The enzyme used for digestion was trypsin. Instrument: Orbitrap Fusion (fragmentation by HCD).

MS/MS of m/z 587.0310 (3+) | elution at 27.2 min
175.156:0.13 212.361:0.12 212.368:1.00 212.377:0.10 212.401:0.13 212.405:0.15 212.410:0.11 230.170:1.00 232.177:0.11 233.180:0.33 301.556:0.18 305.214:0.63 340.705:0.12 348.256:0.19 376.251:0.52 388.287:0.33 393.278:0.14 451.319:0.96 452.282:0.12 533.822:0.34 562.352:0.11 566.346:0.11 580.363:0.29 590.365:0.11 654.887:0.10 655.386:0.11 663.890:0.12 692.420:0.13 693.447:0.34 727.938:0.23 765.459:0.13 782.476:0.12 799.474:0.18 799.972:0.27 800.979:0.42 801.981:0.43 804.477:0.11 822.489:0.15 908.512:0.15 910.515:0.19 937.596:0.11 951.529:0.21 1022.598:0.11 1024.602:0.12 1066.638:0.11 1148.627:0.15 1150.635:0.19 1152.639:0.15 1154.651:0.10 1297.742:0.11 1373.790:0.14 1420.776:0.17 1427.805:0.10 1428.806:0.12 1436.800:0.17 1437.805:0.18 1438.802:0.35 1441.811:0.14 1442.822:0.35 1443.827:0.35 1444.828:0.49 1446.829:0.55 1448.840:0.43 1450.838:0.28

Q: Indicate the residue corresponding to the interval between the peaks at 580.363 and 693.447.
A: Subtraction gives 113.084, which matches the residue mass of leucine or isoleucine (L/I) (113.084).

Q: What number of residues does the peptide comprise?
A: It has 7 residues.

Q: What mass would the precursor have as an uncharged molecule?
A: 1758.071 Da, where the mass equals 3 times (m/z − 1.00728).

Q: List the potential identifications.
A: [TMTpro]-AK[TMTpro]EELEK[TMTpro] (prob. 99%)

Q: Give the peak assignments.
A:
  305.214 whole tag
  348.256 a1
  376.251 b1
  451.319 y1
  533.822 b4^2
  562.352 y2-H2O
  580.363 y2
  590.365 b5^2
  654.887 b6^2
  655.386 b6^2+i
  692.420 y6^2
  693.447 y3
  804.477 y4-H2O
  822.489 y4
  937.596 b3
  951.529 y5
  1066.638 b4

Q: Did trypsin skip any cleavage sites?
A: It contains 1, located after K2.

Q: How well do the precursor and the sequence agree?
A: The expected m/z is 587.0309, making the error +0.2 ppm.